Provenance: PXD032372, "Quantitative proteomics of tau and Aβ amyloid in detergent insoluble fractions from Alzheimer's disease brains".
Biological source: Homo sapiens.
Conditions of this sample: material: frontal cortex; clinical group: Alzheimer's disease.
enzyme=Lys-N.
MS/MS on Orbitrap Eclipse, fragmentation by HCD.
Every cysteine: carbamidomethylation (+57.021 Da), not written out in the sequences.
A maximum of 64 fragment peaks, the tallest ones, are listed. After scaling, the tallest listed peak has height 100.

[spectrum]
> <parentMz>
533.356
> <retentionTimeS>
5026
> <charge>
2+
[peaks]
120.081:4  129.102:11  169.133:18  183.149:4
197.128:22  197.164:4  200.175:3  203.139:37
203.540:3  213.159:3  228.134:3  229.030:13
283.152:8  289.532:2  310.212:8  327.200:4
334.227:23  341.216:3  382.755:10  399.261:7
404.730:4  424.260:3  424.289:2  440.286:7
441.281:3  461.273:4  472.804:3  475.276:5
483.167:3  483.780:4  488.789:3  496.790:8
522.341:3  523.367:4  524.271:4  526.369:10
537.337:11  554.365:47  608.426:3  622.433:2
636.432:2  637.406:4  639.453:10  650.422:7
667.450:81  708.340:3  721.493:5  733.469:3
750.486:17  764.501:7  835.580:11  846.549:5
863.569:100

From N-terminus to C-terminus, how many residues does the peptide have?
10 amino acid residues.

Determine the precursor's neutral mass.
First m/z − 1.00728, then × 2: 1064.697 Da.

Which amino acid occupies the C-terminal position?
Alanine, written A.

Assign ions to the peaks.
169.133: int PV-CO, 197.128: int PV, 200.175: a2, 203.139: y2, 213.159: int VI, 228.134: int NI, 310.212: b3-NH3, 327.200: int VNI, 334.227: b6^2, 341.216: int NII, 382.755: b7^2, 399.261: y4, 424.260: b4-NH3, 440.286: int VNII, 441.281: b4, 526.369: a5, 537.337: b5-NH3, 554.365: b5, 639.453: a6, 650.422: b6-NH3, 667.450: b6, 764.501: b7, 835.580: a8, 846.549: b8-NH3, 863.569: b8

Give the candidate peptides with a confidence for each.
KVVNIIPVIA
Est. probability: 99%